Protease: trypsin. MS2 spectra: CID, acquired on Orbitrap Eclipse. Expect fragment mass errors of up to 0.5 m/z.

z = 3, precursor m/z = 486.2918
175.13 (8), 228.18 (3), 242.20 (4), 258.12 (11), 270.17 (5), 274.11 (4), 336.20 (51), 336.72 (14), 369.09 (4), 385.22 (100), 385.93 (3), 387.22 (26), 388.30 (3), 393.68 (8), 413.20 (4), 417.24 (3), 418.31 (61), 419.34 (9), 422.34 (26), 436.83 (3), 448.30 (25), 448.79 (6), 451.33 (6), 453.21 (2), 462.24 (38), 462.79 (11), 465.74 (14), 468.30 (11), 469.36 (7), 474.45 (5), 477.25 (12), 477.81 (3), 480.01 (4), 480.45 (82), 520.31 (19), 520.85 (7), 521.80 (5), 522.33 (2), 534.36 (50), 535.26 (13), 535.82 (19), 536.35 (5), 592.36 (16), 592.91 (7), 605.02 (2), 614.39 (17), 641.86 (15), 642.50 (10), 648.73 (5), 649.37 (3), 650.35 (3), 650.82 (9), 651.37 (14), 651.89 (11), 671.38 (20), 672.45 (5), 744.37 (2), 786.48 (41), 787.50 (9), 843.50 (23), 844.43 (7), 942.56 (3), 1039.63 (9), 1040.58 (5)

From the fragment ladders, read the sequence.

The precursor's neutral mass is 1455.854 Da, given m/z 486.2918 and charge 3+.

Reading from the C-terminal end, the y series starts at water plus a proton (19.018):
y1 175.13: +156.11 = R
y2 274.11: +98.98 = V
y3 387.22: +113.11 = L/I
y4 534.36: +147.14 = F
y(n) 843.50: +309.14 = unidentified residues
y(n) 942.56: +99.06 = V
y(n) 1039.63: +97.07 = P
Beyond the last y ion, up to the whole peptide (MH+): 417.23 = L/I with the terminal +304.21

The b series goes from the N-terminus, and its starting value is a proton (1.007):
b1 418.31: +417.30 = L/I with the terminal +304.21
b3 614.39: +196.08 = a gap consistent with P + V

From these steps alone: [TMTpro]-LPV<309.14>FLVR. L is written for L/I.

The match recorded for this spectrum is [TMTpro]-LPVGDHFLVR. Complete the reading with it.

The gap of 309.14 is GDH, calculated 309.107.
Whole peptide: calculated 1455.852 Da, measured 1455.854.

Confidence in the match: firm
Assigned peaks:
175.13  y1+
274.11  y2+
336.20  y5++
387.22  y3+
388.30  y3+ isotope
393.68  y6++ or b5++
413.20  y7-H2O++
418.31  b1+
419.34  b1+ isotope
422.34  y7++
462.24  b6++
480.45  parent-H2O+++
520.31  y9++
534.36  y4+
535.26  y4+ isotope
535.82  b7++
592.36  b8++
614.39  b3+
641.86  b9++
671.38  y5+ or b4+
786.48  y6+ or b5+
843.50  y7+
844.43  y7+ isotope
942.56  y8+
1039.63  y9+
1040.58  y9+ isotope